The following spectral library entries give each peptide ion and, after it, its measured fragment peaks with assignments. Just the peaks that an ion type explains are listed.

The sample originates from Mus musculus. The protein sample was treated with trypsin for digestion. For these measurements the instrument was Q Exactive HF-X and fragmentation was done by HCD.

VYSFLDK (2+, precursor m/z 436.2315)
(72.082, 999) = imm V,
(84.081, 236) = imm K-NH3,
(86.097, 696) = imm L/I,
(120.081, 702) = imm F,
(129.102, 327) = y(1)-H2O,
(136.076, 972) = imm Y,
(147.113, 304) = y(1),
(235.108, 155) = SF internal,
(235.144, 499) = a(2),
(262.140, 267) = y(2),
(375.224, 151) = y(3),
(522.292, 62) = y(4),
(609.325, 296) = y(5),
(754.376, 23) = y(6)-H2O,
(772.384, 116) = y(6)
Confidence: 99%